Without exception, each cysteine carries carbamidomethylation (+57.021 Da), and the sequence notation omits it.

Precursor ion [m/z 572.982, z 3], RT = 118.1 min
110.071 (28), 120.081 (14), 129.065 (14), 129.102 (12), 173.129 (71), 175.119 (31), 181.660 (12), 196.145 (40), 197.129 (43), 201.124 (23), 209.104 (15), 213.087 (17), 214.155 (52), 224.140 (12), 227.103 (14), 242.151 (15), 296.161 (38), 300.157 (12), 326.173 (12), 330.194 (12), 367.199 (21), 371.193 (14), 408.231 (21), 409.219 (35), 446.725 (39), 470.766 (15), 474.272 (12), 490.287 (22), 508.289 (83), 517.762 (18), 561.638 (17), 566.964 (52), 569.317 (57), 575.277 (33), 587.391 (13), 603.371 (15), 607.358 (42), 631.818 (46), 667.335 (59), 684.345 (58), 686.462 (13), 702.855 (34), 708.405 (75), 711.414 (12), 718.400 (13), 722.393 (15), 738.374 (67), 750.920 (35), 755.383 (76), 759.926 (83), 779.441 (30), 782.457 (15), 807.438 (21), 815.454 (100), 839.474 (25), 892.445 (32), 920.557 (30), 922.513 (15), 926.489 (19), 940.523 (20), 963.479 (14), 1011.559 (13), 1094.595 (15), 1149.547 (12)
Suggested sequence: NPLAHLQQPDITLEK - good
PTMs: none | Molecular formula: C76H125N21O24 | Cleavages seen: 4 of 14 | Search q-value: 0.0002 | Protein: Probable lipid carrier protein or keto acyl-CoA thiolase Ltp3 (ltp3, I6YGD8) | Taxon: Mycobacterium tuberculosis | Measured neutral mass: 1715.924 Da
Explained peaks: y(7) = 815.454 | imm H = 110.071 | y(4) = 490.287 | y(7)^2 = 408.231 | y(8)-NH3 = 926.489 | y(5) = 603.371 | y(6) = 718.400 | y(1)-H2O = 129.102
Looks chimeric with: TVSRPLGAGTATVVFSR (3+), giving y(1) = 175.119 | b(2) = 201.124 | y(3) = 409.219 | y(4) = 508.289 | y(5) = 607.358 | y(6) = 708.405 | b(7) = 711.414 | y(7) = 779.441 | b(8) = 782.457 | b(9) = 839.474 | b(10) = 940.523 | b(11) = 1011.559

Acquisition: Sample organism: Mycobacterium tuberculosis H37Rv. Protease used: trypsin. Note that the instrument was Orbitrap Eclipse.